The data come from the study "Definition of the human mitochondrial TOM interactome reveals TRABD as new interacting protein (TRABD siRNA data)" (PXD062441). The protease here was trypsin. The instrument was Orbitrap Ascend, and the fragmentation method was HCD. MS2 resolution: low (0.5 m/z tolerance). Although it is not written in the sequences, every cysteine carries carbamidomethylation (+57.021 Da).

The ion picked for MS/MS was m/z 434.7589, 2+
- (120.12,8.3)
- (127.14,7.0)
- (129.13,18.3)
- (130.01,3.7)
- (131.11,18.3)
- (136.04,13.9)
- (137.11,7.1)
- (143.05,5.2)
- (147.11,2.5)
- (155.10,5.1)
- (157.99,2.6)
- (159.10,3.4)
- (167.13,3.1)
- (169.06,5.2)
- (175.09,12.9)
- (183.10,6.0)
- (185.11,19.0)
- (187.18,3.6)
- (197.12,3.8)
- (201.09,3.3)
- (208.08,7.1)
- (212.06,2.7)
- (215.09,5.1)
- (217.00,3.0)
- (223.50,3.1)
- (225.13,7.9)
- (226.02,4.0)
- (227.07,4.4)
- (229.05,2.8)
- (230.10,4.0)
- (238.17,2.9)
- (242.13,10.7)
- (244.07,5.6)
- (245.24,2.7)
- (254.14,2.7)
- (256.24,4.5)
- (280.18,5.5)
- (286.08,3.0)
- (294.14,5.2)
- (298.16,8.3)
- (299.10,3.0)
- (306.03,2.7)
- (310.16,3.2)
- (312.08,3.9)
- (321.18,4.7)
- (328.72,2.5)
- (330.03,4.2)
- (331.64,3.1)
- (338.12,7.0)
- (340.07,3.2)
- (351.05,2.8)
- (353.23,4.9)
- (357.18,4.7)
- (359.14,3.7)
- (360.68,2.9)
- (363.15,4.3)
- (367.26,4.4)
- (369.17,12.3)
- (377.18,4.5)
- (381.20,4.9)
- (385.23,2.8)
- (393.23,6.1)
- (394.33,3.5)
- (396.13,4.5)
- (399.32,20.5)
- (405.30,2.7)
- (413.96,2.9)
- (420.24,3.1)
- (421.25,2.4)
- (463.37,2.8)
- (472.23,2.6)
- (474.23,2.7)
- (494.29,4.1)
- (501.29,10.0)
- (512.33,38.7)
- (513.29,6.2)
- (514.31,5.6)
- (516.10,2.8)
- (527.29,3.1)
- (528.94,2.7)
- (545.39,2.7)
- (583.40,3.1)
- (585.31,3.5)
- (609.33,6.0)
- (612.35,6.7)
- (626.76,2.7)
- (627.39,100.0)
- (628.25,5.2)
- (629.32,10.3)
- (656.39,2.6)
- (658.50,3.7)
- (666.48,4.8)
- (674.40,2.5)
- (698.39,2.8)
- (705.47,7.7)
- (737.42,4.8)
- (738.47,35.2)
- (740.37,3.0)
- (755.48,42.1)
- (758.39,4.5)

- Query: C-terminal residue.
  Arginine, i.e. R.

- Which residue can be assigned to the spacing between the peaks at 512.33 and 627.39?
  Gap 115.06: aspartate (D), residue mass 115.03.

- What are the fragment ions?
  y1-H2O = 167.13; y1 = 185.11; b2-NH3 = 225.13; b2 = 242.13; y2 = 298.16; b3 = 357.18; y6-H2O^2 = 369.17; y3-H2O = 381.20; y3 = 399.32; y4-H2O = 494.29; y4 = 512.33; y4 isotope = 513.29; y5-H2O = 609.33; y5 = 627.39; y5 isotope = 628.25; y6-H2O = 737.42; y6 = 755.48

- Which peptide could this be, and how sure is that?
  LQDLTLR[Label:13C(6)15N(4)]
Estimated probability: 99%

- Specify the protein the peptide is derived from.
  Testis-expressed protein 15 (TEX15, Q9BXT5), residues 2004 to 2010 (shared; other genes: 1).